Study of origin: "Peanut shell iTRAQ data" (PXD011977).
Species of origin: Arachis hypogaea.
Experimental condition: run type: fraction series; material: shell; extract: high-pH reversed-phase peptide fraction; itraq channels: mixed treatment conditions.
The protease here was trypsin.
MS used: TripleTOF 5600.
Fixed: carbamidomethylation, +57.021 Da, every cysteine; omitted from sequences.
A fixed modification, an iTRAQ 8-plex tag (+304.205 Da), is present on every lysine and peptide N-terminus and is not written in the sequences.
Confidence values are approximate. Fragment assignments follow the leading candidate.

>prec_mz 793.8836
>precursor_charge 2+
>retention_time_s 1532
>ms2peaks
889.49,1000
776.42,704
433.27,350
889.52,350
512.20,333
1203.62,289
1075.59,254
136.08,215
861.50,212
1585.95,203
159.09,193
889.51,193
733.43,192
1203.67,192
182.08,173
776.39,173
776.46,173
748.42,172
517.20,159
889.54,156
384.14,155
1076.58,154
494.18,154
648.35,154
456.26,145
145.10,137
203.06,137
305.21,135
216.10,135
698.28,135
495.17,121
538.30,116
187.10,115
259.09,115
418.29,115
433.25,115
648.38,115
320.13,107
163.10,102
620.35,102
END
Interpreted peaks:
182.08 y(1) +Y
384.14 y(3) +N[+0.9840]S
512.20 y(4) +Q
698.28 y(5) +W
433.27 b(1) +Q
648.35 b(3) +SQ
776.42 b(4) +Q
889.51 b(5) +L
1075.59 b(6) +W
1203.62 b(7) +Q
494.18 y(4)-H2O
495.17 y(4)-NH3
216.10 int. SQ
517.20 int. WQN[+0.9840]S
136.08 imm Y
159.09 imm W
305.21 intact tag
Possible identities:
1. QSQQLWQN[+0.9840]SY (95%)
Monoisotopic mass: 1585.7679 Da | Error: -9.6 ppm | Share of listed intensity explained: 47% | Stretches of unproven order: S2-Q3, N8-S9